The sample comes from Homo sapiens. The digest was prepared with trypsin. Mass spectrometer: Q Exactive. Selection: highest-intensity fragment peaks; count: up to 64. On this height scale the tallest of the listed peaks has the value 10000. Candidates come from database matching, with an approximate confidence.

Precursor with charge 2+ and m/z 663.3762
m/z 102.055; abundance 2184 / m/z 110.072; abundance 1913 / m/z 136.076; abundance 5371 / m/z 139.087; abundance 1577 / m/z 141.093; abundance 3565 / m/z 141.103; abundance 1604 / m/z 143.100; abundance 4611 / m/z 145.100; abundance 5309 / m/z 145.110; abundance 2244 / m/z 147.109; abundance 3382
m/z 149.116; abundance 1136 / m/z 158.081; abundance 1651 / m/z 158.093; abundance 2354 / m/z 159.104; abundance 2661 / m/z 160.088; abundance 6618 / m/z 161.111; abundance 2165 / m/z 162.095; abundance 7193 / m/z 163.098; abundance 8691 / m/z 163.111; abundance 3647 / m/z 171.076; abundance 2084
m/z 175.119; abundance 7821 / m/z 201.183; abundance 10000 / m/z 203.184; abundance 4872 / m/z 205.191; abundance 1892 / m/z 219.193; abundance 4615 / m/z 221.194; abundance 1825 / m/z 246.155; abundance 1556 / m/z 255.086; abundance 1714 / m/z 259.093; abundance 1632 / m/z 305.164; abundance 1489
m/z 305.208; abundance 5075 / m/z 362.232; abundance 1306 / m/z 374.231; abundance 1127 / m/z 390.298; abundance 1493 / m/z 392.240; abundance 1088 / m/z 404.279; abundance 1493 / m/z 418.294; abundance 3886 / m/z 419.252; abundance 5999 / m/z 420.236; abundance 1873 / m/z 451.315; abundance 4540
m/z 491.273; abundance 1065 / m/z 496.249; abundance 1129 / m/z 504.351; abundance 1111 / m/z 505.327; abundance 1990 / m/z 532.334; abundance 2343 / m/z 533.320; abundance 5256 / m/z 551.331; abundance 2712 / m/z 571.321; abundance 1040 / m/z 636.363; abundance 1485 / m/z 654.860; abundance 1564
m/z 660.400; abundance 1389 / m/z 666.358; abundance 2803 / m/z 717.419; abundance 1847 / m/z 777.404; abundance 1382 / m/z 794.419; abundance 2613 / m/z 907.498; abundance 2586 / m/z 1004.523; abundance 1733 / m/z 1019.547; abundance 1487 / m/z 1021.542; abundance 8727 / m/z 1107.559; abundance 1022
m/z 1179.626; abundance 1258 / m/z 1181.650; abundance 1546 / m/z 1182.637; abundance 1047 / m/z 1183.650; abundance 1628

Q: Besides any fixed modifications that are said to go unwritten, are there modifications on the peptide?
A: Yes, it carries an iTRAQ 8-plex tag on the N-terminus.

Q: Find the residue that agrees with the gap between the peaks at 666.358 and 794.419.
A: A difference of 128.061 is observed; it matches glutamine (Q), residue mass 128.059.

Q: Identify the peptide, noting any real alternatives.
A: (+304.21)-NLQGISSFR - 99%

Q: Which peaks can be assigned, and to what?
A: 158.09 [y1-NH3], 175.12 [y1], 305.16 [y2-NH3], 419.25 [b1], 496.25 [y4], 504.35 [a2], 532.33 [b2], 654.86 [p-NH3++], 660.40 [b3], 666.36 [y6], 717.42 [b4], 794.42 [y7], 907.50 [y8]

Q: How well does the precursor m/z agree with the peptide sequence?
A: By calculation the m/z is 663.3776, which means an error of -2.1 ppm.

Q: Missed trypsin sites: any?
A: None were missed.

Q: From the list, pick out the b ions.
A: b1, b2, b3 and b4.

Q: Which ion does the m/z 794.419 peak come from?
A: m/z 794.419 is identified as y7, representing the last 7 residues (QGISSFR), charge 1+.